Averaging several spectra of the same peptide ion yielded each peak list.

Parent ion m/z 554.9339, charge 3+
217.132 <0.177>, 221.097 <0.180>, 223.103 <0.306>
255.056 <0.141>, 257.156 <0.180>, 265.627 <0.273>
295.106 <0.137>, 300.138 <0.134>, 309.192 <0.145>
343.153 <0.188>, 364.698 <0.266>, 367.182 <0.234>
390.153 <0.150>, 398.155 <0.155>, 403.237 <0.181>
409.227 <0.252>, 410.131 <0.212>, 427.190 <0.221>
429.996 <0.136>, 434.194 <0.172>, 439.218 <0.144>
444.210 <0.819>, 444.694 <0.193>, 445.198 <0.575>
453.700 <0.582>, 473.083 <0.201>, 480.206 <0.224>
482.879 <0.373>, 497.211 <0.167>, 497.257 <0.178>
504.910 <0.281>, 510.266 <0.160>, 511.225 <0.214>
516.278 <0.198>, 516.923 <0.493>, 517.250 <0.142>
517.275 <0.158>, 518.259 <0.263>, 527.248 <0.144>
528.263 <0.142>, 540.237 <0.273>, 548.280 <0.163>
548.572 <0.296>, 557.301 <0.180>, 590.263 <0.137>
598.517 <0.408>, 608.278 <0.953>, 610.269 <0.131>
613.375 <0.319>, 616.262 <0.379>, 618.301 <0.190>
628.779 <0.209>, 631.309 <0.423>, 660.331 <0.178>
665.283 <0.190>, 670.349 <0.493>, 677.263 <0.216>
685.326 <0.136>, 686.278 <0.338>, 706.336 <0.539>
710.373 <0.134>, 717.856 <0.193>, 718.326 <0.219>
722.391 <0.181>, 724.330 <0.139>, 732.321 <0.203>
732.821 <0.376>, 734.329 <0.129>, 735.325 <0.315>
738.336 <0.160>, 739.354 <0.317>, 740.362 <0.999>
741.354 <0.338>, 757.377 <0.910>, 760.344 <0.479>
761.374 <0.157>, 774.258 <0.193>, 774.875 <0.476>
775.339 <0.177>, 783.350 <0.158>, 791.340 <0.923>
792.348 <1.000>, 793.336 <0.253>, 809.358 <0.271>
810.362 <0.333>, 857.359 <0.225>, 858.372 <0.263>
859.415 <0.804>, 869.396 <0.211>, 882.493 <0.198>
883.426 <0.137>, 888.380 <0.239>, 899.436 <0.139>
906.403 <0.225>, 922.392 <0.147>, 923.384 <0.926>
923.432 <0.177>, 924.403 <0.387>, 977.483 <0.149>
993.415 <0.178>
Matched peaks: 444.210 y4, 809.358 y6, 906.403 y7, 453.700 y7++, 993.415 y8, 497.211 y8++, 732.321 y14++, 670.349 b8, 757.377 b9, 610.269 b12++, 427.190 y4-NH3, 590.263 y5-NH3, 791.340 y6-H2O, 792.348 y6-NH3, 888.380 y7-H2O, 444.694 y7-H2O++, 445.198 y7-NH3++, 739.354 b9-H2O, 740.362 b9-NH3, 741.354 b9-NH3 isotope
Putative peptide: AKPAASSGSPW[+15.9949]YGPDR
Assignment confidence: 0.90
Molecular formula: C73H107N21O24 | Calculated monoisotopic mass: 1661.7798 Da | Backbone bonds with an ion: 5 of 15 | From protein: Chlorophyll a-b binding protein M9, chloroplastic (CAB-M9, P27497) | Residues: 39-54 | Species: Zea mays

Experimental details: Taxon: Zea mays. How were the ions fragmented? By CID.